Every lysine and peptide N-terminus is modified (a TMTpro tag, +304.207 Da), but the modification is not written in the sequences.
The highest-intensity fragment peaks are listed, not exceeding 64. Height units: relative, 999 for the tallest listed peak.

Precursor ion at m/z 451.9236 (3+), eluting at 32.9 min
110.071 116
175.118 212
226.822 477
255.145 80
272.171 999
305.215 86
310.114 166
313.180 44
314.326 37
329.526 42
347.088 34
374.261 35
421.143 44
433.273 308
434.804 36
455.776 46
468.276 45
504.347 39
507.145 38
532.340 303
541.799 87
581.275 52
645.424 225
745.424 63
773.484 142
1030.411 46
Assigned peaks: 175.12 is y1 +R, 272.17 is y2 +P, 581.28 is y5 +HGD, 433.27 is b1 +Q, 532.34 is b2 +V, 645.42 is b3 +L, 773.48 is b4 +Q, 455.78 is b5++ +H, 541.80 is b7++ +GD, 255.15 is y2-NH3, 504.35 is a2, 310.11 is internal HGD, 110.07 is immonium H, 305.22 is whole tag
Assignment: QVLQHGDPR
Certainty: confident
PTMs: only the fixed ones; Formula: C52[13C]7H97N17[15N]2O17; Calculated mass: 1352.7485 Da; Precursor mass error: +0.3 ppm; Explained intensity: 75%; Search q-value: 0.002

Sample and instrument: Protease for the digest: trypsin. Mass spectrometer: Orbitrap Fusion Lumos.